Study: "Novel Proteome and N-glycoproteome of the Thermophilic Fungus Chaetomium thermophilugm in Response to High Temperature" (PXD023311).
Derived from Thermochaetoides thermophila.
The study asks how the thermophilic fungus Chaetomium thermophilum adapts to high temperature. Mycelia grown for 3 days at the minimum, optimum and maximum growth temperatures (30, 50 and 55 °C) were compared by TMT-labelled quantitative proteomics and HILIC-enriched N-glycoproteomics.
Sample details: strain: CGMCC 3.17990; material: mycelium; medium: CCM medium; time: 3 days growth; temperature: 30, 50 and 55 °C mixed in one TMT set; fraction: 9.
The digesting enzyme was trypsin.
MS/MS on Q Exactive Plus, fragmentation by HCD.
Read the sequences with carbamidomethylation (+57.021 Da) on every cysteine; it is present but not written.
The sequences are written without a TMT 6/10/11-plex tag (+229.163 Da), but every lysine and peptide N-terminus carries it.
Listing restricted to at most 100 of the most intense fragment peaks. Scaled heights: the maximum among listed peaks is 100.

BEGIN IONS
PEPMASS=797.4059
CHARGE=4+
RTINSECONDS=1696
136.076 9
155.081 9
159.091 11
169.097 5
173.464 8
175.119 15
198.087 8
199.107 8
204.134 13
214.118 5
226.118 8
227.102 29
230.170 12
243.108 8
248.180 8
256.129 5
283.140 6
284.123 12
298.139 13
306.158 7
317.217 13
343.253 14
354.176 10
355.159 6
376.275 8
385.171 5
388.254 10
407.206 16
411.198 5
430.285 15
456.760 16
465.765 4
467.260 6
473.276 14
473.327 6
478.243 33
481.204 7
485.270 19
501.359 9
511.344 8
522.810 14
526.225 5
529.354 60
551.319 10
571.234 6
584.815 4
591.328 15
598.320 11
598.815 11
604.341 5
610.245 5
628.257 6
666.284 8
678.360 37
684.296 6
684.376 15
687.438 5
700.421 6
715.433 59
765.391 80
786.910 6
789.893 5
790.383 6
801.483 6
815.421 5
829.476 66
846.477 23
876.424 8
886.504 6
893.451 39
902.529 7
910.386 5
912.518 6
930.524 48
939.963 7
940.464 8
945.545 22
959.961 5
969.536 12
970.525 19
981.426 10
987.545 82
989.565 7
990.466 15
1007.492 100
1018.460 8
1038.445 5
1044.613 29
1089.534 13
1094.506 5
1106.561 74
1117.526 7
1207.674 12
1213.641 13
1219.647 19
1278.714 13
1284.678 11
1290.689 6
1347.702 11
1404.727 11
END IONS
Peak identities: 175.119: y1 +R; 306.158: y2 +M; 407.206: y3 +T; 478.243: y4 +A; 591.328: y5 +I; 678.360: y6 +S; 765.391: y7 +S; 893.451: y8 +Q; 1007.492: y9 +N; 1106.561: y10 +V; 1219.647: y11 +I; 1290.689: y12 +A; 1347.702: y13 +G; 1404.727: y14 +G; 786.910: y16^2 +PA; 815.421: y17^2 +G; 343.253: b1 +I; 430.285: b2 +S; 529.354: b3 +V; 715.433: b4 +W; 829.476: b5 +N; 930.524: b6 +T; 987.545: b7 +G; 1213.641: b9 +PE; 1284.678: b10 +A; 876.424: y8-17; 990.466: y9-17; 1089.534: y10-17; 511.344: b3-18; 912.518: b6-18; 969.536: b7-18; 970.525: b7-17; 501.359: a3; 687.438: a4; 801.483: a5; 902.529: a6; 155.081: int(GP); 169.097: int(PA); 199.107: int(PE-28); 214.118: int(VN); 226.118: int(GPA); 227.102: int(PE); 243.108: int(NQ); 256.129: int(TGP); 283.140: int(GPAG); 284.123: int(GPE); 298.139: int(PEA); 354.176: int(PAGGA); 355.159: int(GPEA); 385.171: int(TGPE); 467.260: int(PAGGAI); 571.234: int(PEAGTD); 159.091: Imm-W; 230.170: whole tag
Putative IDs:
#1 ISVWNTGPEAGTDGPAGGAIVNQSSIATMR 99%
Modifications: only the fixed ones
Molecular formula: C133[13C]4H221N38[15N]O46S
Calculated mass: 3185.5978 Da
Error: -1.0 ppm
Intensity explained: 72%
Taxon: Chaetomium thermophilum
Neutral mass: 3185.594 Da
Order not fixed by the main ion series: P8-E9, G11-D13, P15-A16